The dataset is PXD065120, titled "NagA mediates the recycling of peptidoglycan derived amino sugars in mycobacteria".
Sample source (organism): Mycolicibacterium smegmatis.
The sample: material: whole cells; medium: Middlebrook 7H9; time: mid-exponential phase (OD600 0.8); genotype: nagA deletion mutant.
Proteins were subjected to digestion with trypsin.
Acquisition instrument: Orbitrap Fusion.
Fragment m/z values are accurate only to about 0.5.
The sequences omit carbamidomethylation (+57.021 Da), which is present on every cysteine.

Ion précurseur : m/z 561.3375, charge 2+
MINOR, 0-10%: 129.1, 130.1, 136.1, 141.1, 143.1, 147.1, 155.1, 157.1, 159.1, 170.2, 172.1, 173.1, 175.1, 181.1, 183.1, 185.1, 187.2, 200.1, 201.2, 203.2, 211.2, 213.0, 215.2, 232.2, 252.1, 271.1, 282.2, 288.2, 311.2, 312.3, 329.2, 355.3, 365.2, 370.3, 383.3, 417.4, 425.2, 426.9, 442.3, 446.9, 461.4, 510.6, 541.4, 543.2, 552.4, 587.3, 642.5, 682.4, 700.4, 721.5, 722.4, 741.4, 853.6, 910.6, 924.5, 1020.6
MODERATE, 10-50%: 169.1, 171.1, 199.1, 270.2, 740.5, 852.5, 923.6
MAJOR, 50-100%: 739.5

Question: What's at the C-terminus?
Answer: That is arginine (R).

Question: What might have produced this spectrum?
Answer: TPALPTVLGPR, probability 99%

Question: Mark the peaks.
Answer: 175.1 is y1, 329.2 is y3, 442.3 is y4, 541.4 is y5, 642.5 is y6, 739.5 is y7, 852.5 is y8, 923.6 is y9, 1020.6 is y10, 199.1 is b2, 270.2 is b3, 383.3 is b4, 311.2 is y3-H2O, 721.5 is y7-H2O, 181.1 is b2-H2O, 252.1 is b3-H2O, 365.2 is b4-H2O, 171.1 is a2, 355.3 is a4, 740.5 is y7 M+1, 853.6 is y8 M+1, 924.5 is y9 M+1

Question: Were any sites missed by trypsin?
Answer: It has none.

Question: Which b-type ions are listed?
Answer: b2, b3 and b4.

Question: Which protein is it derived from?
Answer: Xylulose kinase (xylB, I7G1I7), residues 199 to 209.

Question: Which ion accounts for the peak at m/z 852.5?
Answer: The ion y8 accounts for m/z 852.5: the last 8 residues (LPTVLGPR), charge 1+.